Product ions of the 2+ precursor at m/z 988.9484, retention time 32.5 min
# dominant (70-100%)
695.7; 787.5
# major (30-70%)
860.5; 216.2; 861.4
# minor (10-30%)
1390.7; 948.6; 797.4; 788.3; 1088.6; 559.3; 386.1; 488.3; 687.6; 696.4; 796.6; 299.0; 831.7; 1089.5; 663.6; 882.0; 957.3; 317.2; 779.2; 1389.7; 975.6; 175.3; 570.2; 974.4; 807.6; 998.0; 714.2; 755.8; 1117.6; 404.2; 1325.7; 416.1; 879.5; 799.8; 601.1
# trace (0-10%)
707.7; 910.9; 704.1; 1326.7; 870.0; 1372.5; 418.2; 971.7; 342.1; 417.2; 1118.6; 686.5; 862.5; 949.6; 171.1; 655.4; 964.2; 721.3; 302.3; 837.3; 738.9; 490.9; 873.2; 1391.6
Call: SQTSPSPGFNNPGM[+15.9949]AAQNR, 98%
Error: +0.8 ppm
Matched intensity: 45%
Backbone bonds with an ion: 11 of 18
Order not fixed by the main ion series: S1-Q2, P7-F9, P12-M14, A16-N18
Fragment annotation: y(13)++ at 695.7; y(15)++ at 787.5; y(8) at 860.5; b(2) at 216.2; y(8) 13C at 861.4; y(10) at 1088.6; y(5) at 559.3; y(4) at 488.3; y(10) 13C at 1089.5; b(3) at 317.2; y(13) at 1389.7; y(1) at 175.3; y(9) at 974.4; b(11) at 1117.6; b(4) at 404.2; b(11) 13C at 1118.6; y(14)++ at 738.9

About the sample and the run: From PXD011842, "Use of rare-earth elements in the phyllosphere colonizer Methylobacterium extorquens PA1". Sample source (organism): Methylorubrum extorquens PA1. Sample conditions: strain: PA1; material: bacterial cells; setting: in planta (Arabidopsis thaliana phyllosphere). Digested with trypsin. MS2 spectra: HCD, acquired on Orbitrap Fusion. Low-resolution MS/MS; allow 0.5 m/z on fragment masses.